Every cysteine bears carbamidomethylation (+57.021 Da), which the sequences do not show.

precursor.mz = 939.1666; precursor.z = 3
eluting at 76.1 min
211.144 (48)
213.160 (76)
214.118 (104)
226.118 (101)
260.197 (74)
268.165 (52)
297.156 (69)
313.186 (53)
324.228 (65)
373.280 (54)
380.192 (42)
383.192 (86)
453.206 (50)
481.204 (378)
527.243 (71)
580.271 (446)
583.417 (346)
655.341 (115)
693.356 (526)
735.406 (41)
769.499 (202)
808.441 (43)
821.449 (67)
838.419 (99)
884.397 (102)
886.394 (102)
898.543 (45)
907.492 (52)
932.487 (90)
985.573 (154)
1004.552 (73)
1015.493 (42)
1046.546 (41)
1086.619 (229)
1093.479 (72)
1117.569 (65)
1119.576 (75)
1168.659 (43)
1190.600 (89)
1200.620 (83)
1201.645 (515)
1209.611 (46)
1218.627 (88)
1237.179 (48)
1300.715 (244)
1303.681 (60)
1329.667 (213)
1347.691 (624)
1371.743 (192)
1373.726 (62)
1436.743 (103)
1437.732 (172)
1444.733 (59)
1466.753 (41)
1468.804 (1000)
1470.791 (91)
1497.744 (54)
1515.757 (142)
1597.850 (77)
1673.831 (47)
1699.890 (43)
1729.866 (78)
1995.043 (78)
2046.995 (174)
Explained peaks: 260.197 = y2 | 373.280 = y3 | 583.417 = y5 | 769.499 = y6 | 898.543 = y7 | 985.573 = y8 | 1086.619 = y9 | 1201.645 = y10 | 1300.715 = y11 | 1371.743 = y12 | 1468.804 = y13 | 1597.850 = y14 | 1995.043 = y18 | 481.204 = b4 | 580.271 = b5 | 693.356 = b6 | 821.449 = b7 | 1347.691 = b12 | 1444.733 = b13 | 1729.866 = b16 | 2046.995 = b19 | 1329.667 = b12-18 | 1015.493 = b19-17^2+ | 453.206 = a4 | 211.144 = internal PL | 213.160 = internal VI | 226.118 = internal PQ | 268.165 = internal PAV | 297.156 = internal PQA | 324.228 = internal PLL | 383.192 = internal PAVD | 527.243 = internal PQATE
Assignment: [+42.0106]-ATEHVIKPQATEPAVDTSEWPLLLK, 99%
Modifications: acetylation on the N-terminus; Share of listed intensity explained: 73%; Bond coverage: 16 of 24; Residues whose order the peaks leave open: A1-H4, P8-T11, P21-L22, L24-K25

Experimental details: Material from Sordaria macrospora was analysed. Sample conditions: strain: R19027 (wild type); genotype: wild type; genome: PRJNA391581; material: mycelium; time: 7 days; medium: BMM liquid medium; method: trypsin digestion, pH 8. Digestion protease: trypsin.